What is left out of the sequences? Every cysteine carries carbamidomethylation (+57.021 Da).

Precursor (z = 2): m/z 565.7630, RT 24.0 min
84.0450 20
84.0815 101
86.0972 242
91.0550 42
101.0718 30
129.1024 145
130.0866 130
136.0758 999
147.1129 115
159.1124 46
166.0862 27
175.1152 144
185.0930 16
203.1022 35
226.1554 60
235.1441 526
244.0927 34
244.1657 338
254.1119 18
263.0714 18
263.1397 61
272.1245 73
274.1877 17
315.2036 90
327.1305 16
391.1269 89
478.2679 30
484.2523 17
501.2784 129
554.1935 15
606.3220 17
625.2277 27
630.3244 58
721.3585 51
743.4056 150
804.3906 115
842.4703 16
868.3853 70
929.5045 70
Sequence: YVM[Oxidation]DQYAPK (almost certain)
Modifications: oxidation on M3
Formula: C51H75N11O16S
Theoretical neutral mass: 1129.5114 Da
Precursor mass error: +0.0 ppm
Backbone bonds with an ion: 7 of 8
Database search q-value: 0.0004
Taxon: Leishmania mexicana
Precursor neutral mass: 1129.511 Da
Order not fixed by the main ion series: Y1-V2
Ions assigned: immonium Q-NH3 (84.0450) | immonium K-NH3 (84.0815) | immonium Q (101.0718) | y1-H2O (129.1024) | y1-NH3 (130.0866) | immonium Y (136.0758) | y1 (147.1129) | y2-H2O (226.1554) | a2 (235.1441) | int DQ (244.0927) | y2 (244.1657) | int M[Oxidation]D (263.0714) | b2 (263.1397) | y3 (315.2036) | int M[Oxidation]DQ (391.1269) | y4 (478.2679) | int M[Oxidation]DQY (554.1935) | y5 (606.3220) | y6 (721.3585) | y7-CH4SO (804.3906) | y7 (868.3853)

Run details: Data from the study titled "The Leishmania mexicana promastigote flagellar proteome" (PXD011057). Derived from Leishmania mexicana MHOM/GT/2001/U1103. Conditions of this sample: run type: fraction series; time: promastigote stage; material: deflagellated cell bodies; extract: detergent-soluble (1% octylglucoside supernatant); fraction: gel slice 3. Enzyme: trypsin. Instrument: Q Exactive.